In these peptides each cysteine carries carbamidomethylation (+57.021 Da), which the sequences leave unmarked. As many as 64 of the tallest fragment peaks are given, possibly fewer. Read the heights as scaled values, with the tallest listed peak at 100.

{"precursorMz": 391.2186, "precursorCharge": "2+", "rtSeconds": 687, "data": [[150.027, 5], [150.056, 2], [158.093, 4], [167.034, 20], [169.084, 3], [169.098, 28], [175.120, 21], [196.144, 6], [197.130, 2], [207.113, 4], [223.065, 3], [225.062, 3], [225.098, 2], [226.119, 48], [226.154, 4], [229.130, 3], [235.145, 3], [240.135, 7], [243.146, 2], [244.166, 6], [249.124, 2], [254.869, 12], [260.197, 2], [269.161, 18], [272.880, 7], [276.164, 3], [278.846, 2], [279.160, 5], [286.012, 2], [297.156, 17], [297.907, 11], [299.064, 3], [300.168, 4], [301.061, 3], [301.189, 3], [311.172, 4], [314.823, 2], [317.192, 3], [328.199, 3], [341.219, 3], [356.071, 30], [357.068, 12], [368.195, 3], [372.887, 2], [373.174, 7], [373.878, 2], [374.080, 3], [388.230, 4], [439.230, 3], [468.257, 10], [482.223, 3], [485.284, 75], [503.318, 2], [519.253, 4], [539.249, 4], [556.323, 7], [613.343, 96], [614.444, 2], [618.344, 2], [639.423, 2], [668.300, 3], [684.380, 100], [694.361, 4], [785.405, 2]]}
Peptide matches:
- PAQPVNR - 80%
Measured neutral mass: 780.423 Da
Peak annotations: y1 +R (175.120), y3 +VN (388.230), y4 +P (485.284), y4^2 (243.146), y5 +Q (613.343), y6 +A (684.380), b2 +PA (169.098), b3 +Q (297.156), y1-NH3 (158.093), y4-NH3 (468.257), a3 (269.161), PV internal (197.130), QP internal (226.119), PVN internal (311.172), QPVN internal (439.230)

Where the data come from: Organism of origin: Nicotiana benthamiana. Sample conditions: material: leaf; treatment: biotin labelling; time: 30 min; extract: streptavidin enrichment of biotinylated proteins. The digesting enzyme was trypsin. Instrument: Q Exactive; fragmentation: HCD.